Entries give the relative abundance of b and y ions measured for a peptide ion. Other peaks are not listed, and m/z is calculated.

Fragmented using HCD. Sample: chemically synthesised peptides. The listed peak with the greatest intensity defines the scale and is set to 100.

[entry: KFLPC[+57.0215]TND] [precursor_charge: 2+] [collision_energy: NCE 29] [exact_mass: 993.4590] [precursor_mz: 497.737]
ProductMz  I(rel)  ion
134.045  12  y1+
248.088  14  y2+
276.171  8  b2+
323.673  1  b5++
349.135  7  y3+
389.255  100  b3+
431.218  1  b7++
486.307  8  b4+
509.166  8  y4+
606.219  89  y5+
646.338  16  b5+
747.386  10  b6+
861.429  5  b7+
$$$$

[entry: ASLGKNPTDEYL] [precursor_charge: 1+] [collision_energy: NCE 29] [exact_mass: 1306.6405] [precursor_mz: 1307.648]
ProductMz  I(rel)  ion
272.160  2  b3+
329.182  9  b4+
457.277  25  b5+
571.320  100  b6+
668.373  3  b7+
737.335  58  y6+
769.420  9  b8+
851.378  24  y7+
884.447  33  b9+
979.473  8  y8+
1013.490  35  b10+
1036.495  18  y9+
1149.579  12  y10+
1176.553  39  b11+
1236.611  4  y11+
$$$$

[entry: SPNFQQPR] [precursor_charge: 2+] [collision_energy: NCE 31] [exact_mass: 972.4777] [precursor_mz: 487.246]
ProductMz  I(rel)  ion
175.119  9  y1+
185.092  23  b2+
272.172  38  y2+
299.135  8  b3+
338.182  2  y5++
395.204  1  y6++
400.230  29  y3+
443.730  50  y7++
446.203  6  b4+
528.289  60  y4+
574.262  2  b5+
675.357  84  y5+
789.400  100  y6+
799.373  2  b7+
886.453  4  y7+
$$$$

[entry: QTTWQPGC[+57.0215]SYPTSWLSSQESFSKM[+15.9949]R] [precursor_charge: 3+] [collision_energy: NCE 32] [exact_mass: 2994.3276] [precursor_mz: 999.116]
ProductMz  I(rel)  ion
175.119  22  y1+
230.114  38  b2+
331.161  21  b3+
517.241  12  b4+
537.281  6  y4+
601.777  6  y10++
645.299  9  b5+
684.350  7  y5+
771.382  20  y6+
893.925  33  y15++
900.424  14  y7+
1018.973  6  y17++
1028.483  8  y8+
1115.515  14  y9+
1127.499  13  y19++
1176.025  100  y20++
1202.547  37  y10+
1209.499  6  b10+
1315.631  16  y11+
1501.710  6  y12+
1588.742  7  y13+
1786.843  22  y15+
$$$$

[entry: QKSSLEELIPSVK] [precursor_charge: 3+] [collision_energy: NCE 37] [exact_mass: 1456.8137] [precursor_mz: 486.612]
ProductMz  I(rel)  ion
147.113  14  y1+
215.637  4  y4++
246.181  16  y2+
257.161  1  b2+
333.213  15  y3+
344.193  2  b3+
401.701  1  b7++
430.266  100  y4+
543.350  16  y5+
656.434  7  y6+
673.352  3  b6+
785.477  3  y7+
802.394  6  b7+
914.519  1  y8+
915.478  2  b8+
$$$$

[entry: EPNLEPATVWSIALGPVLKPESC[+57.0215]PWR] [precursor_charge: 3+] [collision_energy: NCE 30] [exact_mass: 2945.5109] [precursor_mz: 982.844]
ProductMz  I(rel)  ion
175.119  5  y1+
227.103  4  b2+
341.146  7  b3+
454.230  12  b4+
458.251  5  y3+
466.208  1  y7++
583.272  13  b5+
618.282  1  y4+
684.858  6  y11++
705.314  6  y5+
713.369  11  y12++
769.911  5  y13++
805.430  8  y14++
861.972  5  y15++
905.488  10  y16++
931.409  38  y7+
951.478  4  b9+
998.527  20  y17++
1048.062  7  y18++
1059.504  11  y8+
1098.585  9  y19++
1134.104  4  y20++
1172.588  7  y9+
1182.630  100  y21++
1247.152  14  y22++
1271.656  1  y10+
1303.694  3  y23++
1360.715  2  y24++
1368.709  21  y11+
1408.711  1  b13+
1425.731  34  y12+
1538.815  9  y13+
1609.852  10  y14+
1809.968  1  y16+
$$$$

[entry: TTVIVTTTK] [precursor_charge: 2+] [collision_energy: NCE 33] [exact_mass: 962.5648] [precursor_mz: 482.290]
ProductMz  I(rel)  ion
147.113  15  y1+
203.103  50  b2+
248.160  23  y2+
302.171  9  b3+
331.708  1  y6++
349.208  31  y3+
415.255  4  b4+
450.256  57  y4+
514.324  2  b5+
549.324  81  y5+
662.408  100  y6+
761.477  75  y7+
862.524  7  y8+
$$$$

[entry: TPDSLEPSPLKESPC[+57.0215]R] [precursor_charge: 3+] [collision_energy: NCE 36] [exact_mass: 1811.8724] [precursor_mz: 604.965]
ProductMz  I(rel)  ion
175.119  16  y1+
199.108  20  b2+
216.605  2  y3++
314.135  12  b3+
335.150  2  y2+
388.690  20  y6++
401.167  9  b4+
432.202  25  y3+
493.758  74  y8++
514.251  12  b5+
519.234  74  y4+
537.274  17  y9++
585.800  89  y10++
643.293  23  b6+
648.277  100  y5+
650.322  16  y11++
706.864  7  y12++
750.380  33  y13++
776.372  85  y6+
807.893  38  y14++
827.378  8  b8+
856.420  6  y15++
889.456  26  y7+
986.509  55  y8+
1073.541  15  y9+
1170.594  88  y10+
1299.636  8  y11+
$$$$

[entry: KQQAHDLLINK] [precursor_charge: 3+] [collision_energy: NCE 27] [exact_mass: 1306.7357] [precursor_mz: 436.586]
ProductMz  I(rel)  ion
147.113  54  y1+
257.161  4  b2+
261.156  64  y2+
297.161  46  b5++
354.675  92  b6++
374.240  37  y3+
411.217  100  b7++
426.751  18  y7++
456.257  14  b4+
462.269  13  y8++
467.759  97  b8++
487.324  49  y4+
524.301  20  b9++
526.298  23  y9++
581.322  51  b10++
590.328  35  y10++
593.315  11  b5+
600.408  44  y5+
708.342  15  b6+
715.435  66  y6+
821.426  15  b7+
852.494  5  y7+
923.531  7  y8+
934.510  34  b8+
$$$$

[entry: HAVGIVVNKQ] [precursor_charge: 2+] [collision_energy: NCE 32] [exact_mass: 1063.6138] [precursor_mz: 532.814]
ProductMz  I(rel)  ion
147.076  27  y1+
209.103  100  b2+
275.171  33  y2+
289.176  2  b6++
308.172  27  b3+
338.711  1  b7++
365.193  14  b4+
389.214  26  y3+
459.780  1  b9++
478.277  45  b5+
488.283  13  y4+
577.346  73  b6+
587.351  10  y5+
676.414  38  b7+
700.435  2  y6+
757.457  16  y7+
790.457  21  b8+
856.525  24  y8+
918.552  6  b9+
927.562  12  y9+
$$$$

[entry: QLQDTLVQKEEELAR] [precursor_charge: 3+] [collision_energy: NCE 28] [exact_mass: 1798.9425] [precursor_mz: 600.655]
ProductMz  I(rel)  ion
175.119  8  y1+
242.150  16  b2+
246.156  6  y2+
359.240  10  y3+
370.208  2  b3+
437.735  24  y7++
488.283  16  y4+
501.764  19  y8++
551.299  39  y9++
607.841  38  y10++
617.325  23  y5+
658.364  53  y11++
699.367  3  b6+
715.878  100  y12++
746.368  44  y6+
779.907  88  y13++
836.449  17  y14++
874.463  28  y7+
926.494  2  b8+
1002.521  20  y8+
1101.590  7  y9+
1214.674  1  y10+
$$$$

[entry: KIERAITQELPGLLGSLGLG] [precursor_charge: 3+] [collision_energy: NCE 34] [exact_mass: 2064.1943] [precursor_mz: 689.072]
ProductMz  I(rel)  ion
189.123  40  y2+
242.186  9  b2+
246.145  6  y3+
446.261  4  y5+
535.304  21  b9++
591.846  31  b10++
668.883  65  b12++
725.425  100  b13++
781.967  21  b14++
810.478  20  b15++
853.994  26  b16++
883.525  16  y10+
912.515  16  y18++
939.046  13  b18++
1069.600  11  b9+
1182.684  34  b10+
$$$$